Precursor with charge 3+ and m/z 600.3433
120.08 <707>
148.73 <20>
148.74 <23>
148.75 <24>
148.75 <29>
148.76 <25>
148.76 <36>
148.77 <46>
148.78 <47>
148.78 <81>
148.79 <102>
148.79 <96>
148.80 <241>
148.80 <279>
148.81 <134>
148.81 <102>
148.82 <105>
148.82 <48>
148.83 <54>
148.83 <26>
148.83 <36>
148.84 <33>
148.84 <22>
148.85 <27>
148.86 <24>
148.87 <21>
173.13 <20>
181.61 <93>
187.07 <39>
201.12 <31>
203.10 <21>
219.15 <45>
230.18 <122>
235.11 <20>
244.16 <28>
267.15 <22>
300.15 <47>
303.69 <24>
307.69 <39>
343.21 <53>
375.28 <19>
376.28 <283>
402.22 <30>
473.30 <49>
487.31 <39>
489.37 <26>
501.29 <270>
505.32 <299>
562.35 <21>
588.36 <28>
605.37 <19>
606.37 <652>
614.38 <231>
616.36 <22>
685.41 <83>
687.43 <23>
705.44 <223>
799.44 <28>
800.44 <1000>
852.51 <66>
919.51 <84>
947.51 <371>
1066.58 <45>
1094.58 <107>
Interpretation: [TMT6plex]-DGVIADFFVTEK[TMT6plex] (confidence 0.99)
PTMs: a TMT 6/10/11-plex tag on the N-terminus and a TMT 6/10/11-plex tag on K12
Theoretical neutral mass: 1797.9918 Da
Precursor error: +9.0 ppm
Intensity explained: 67%
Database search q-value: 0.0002
Measured neutral mass: 1798.008 Da
Stretches of unproven order: D1-G2
Ion assignments:
ion	m/z
b6	800.44
F immonium	120.08
y3	606.37
b7	947.51
y2	505.32
y1	376.28
b3	501.29
b4	614.38
y4	705.44
b8	1094.58
a7	919.51
b5	685.41
y5	852.51
a3	473.30
a8	1066.58
y2-H2O	487.31
internal AD	187.07
internal VT	201.12
b2	402.22
y3-H2O	588.36
y2-H2O++	244.16
y3++	303.69
y4-H2O	687.43
internal VT-CO	173.13

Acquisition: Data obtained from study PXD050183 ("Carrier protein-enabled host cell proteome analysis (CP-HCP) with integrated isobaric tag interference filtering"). Sample source (organism): Escherichia coli. Conditions of this sample: strain: DH5-alpha; material: cell lysate digest; medium: LB broth. Protein cleavage by trypsin. Peptides were fragmented with HCD and the spectra were recorded on Orbitrap Fusion.